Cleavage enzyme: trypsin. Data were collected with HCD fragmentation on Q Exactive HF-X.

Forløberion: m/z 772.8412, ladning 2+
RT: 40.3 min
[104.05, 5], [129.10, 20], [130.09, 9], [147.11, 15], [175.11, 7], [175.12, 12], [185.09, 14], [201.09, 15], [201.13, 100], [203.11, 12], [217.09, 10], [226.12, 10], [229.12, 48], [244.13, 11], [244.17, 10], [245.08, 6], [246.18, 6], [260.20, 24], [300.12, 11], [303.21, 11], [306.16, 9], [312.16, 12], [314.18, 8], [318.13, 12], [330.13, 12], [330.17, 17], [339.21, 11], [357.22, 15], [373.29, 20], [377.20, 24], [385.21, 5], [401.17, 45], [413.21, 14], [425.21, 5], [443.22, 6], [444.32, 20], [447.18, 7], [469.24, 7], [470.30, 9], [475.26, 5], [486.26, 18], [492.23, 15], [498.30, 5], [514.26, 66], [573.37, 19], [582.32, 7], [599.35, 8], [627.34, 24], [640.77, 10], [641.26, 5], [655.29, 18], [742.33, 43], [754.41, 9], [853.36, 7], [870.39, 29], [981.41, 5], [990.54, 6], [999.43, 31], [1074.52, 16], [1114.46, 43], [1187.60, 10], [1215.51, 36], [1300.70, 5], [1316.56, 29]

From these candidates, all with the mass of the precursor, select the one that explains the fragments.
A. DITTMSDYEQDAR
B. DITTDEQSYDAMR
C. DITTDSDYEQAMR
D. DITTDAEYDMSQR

Option B. Match counts for b and y ions: 4 for A, 11 for B, 7 for C and 5 for D.

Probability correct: 0.99
Marked peaks: 306.16 -> y2+, 377.20 -> y3+, 492.23 -> y4+, 655.29 -> y5+, 742.33 -> y6+, 870.39 -> y7+, 999.43 -> y8+, 1114.46 -> y9+, 1215.51 -> y10+, 1316.56 -> y11+, 229.12 -> b2+, 330.17 -> b3+, 853.36 -> y7-NH3+, 981.41 -> y8-H2O+, 312.16 -> b3-H2O+, 413.21 -> b4-H2O+, 201.13 -> a2+, 175.11 -> internal TT-CO, 185.09 -> internal TT-H2O, 203.11 -> internal TT, 245.08 -> internal DE, 300.12 -> internal TTD-H2O, 318.13 -> internal TTD, 447.18 -> internal TTDE, 104.05 -> imm. M